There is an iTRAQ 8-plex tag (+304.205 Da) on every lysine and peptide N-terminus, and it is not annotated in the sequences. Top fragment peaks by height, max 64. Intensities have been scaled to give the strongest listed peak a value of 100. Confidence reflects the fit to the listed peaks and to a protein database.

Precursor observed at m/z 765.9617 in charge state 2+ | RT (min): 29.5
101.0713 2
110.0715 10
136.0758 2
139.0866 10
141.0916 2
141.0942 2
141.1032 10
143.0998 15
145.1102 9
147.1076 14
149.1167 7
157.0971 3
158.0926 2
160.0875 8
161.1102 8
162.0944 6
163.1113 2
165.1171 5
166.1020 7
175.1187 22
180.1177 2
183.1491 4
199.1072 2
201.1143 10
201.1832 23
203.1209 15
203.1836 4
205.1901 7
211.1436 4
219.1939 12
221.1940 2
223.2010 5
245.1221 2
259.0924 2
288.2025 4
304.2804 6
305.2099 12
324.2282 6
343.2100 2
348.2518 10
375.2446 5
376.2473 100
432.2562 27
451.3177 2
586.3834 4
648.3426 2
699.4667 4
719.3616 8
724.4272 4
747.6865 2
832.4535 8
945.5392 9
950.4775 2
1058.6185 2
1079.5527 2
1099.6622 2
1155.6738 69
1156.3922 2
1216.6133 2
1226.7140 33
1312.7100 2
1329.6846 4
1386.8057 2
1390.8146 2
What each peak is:
175.12 y1
432.26 y4
648.34 y6
719.36 y7
832.45 y8
945.54 y9
1058.62 y10
1155.67 y11
376.25 b1
586.38 b3
699.47 b4
1099.66 b8
158.09 y1-NH3
245.12 y2-NH3
348.25 a1
183.15 internal PI-CO
211.14 internal PI
324.23 internal PIL
305.21 intact tag
First choice: APILIATDVASR
ID confidence: 0.99
Calculated monoisotopic mass: 1529.9084 Da
Explained intensity: 51%
Backbone bonds with an ion: 8 of 11
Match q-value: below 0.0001
Stretches of unproven order: T7-D8, V9-S11

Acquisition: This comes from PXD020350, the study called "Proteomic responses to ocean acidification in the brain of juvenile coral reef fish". This one is from Acanthochromis polyacanthus. The digestion used trypsin. Spectra were acquired on Q Exactive HF.